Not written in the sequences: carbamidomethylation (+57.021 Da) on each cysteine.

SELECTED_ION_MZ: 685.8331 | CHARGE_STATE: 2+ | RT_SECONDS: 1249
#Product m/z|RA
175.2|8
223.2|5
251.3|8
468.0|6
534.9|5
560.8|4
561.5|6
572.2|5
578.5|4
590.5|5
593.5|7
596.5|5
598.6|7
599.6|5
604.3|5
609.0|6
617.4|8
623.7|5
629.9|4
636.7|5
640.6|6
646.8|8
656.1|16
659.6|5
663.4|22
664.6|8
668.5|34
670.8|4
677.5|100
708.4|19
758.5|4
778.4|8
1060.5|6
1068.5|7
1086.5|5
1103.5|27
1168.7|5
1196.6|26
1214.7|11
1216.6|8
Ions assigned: 175.2 (y1) | 223.2 (a2) | 251.3 (b2) | 468.0 (y7++) | 560.8 (y9++) | 593.5 (b5) | 617.4 (y10++) | 663.4 (y5) | 708.4 (b6) | 778.4 (y6) | 1068.5 (b9) | 1103.5 (y9-NH3) | 1168.7 (a10) | 1196.6 (b10) | 1216.6 (y10-NH3)
Rank 1: HLGERDCSLQR, probability 0.99
PTMs: only the fixed ones
Mass error: -0.3 ppm
Explained intensity: 38%
Bonds covered: 7 of 10
Measured neutral mass: 1369.652 Da
Order not fixed by the main ion series: G3-E4, C7-L9

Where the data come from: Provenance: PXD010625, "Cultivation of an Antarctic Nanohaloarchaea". Sample details: run type: fraction series; organism: Candidatus Nanohaloarchaeum antarcticus with Halorubrum lacusprofundi (enrichment co-culture); material: cells (whole cell protein extract); extract: SDS-PAGE gel slice, in-gel trypsin digest; fraction: gel slice 95-175 kDa. Enzyme used for proteolysis: trypsin. Measured on Orbitrap Fusion Lumos. Fragment tolerance: 0.5 m/z.